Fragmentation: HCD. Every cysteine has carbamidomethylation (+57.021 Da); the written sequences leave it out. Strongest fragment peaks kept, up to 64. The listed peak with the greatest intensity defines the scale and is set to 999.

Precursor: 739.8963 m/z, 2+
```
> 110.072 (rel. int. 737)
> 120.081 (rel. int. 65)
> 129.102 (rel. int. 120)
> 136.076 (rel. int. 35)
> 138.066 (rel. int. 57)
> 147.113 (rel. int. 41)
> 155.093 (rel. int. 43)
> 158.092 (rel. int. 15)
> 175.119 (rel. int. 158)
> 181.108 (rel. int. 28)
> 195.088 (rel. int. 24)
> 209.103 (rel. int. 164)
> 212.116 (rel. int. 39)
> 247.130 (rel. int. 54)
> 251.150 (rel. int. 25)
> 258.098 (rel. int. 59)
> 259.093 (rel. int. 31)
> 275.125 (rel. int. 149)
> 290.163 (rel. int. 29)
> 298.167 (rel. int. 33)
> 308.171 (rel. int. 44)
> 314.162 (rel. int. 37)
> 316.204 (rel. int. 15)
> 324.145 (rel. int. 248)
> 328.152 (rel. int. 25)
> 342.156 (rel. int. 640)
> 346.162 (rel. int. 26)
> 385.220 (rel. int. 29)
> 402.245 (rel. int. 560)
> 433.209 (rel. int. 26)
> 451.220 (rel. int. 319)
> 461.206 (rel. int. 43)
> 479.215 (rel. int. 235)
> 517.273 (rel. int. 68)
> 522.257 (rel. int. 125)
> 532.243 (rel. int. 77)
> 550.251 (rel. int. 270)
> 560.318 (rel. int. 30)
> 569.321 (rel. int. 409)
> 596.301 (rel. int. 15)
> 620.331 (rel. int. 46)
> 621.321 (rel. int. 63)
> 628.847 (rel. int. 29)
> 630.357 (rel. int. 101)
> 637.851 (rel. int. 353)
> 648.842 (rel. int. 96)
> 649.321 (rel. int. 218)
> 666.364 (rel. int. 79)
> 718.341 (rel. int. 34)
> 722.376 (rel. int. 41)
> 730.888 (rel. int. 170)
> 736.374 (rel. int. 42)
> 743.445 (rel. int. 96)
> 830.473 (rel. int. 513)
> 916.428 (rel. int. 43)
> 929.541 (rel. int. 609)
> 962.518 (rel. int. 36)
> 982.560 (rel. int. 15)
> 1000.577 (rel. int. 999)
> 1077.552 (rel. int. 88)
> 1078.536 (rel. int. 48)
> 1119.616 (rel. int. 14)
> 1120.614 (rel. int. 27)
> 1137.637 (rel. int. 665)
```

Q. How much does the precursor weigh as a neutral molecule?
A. It comes to 1477.778 Da, via (m/z − 1.00728) × 2.

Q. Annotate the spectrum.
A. y(1) +R 175.12, y(4) +GGL 402.25, y(5) +D 517.27, y(6) +L 630.36, y(7) +L 743.45, y(8) +S 830.47, y(9) +V 929.54, y(10) +A 1000.58, y(11) +H 1137.64, y(11)²⁺ 569.32, y(12)²⁺ +H 637.85, y(13)²⁺ +G 666.36, b(3) +FGH 342.16, b(4) +H 479.22, b(5) +A 550.25, b(6) +V 649.32, b(9) +SLL 962.52, b(10) +D 1077.55, b(12)²⁺ +GG 596.30, y(1)-NH3 158.09, y(4)-NH3 385.22, y(10)-H2O 982.56, y(11)-NH3 1120.61, y(11)-H2O²⁺ 560.32, y(12)-H2O²⁺ 628.85, b(3)-H2O 324.15, b(4)-H2O 461.21, b(5)-H2O 532.24, b(7)-H2O 718.34, a(3) 314.16, a(4) 451.22, a(5) 522.26, a(6) 621.32, precursor-H2O²⁺ 730.89, int HA-CO 181.11, int GH 195.09, int HA 209.10, int HH-CO 247.13, int HH 275.13, int HAV 308.17, int HHA 346.16, H immonium 110.07, F immonium 120.08

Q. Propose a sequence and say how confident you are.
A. FGHHAVSLLDGGLR, 0.99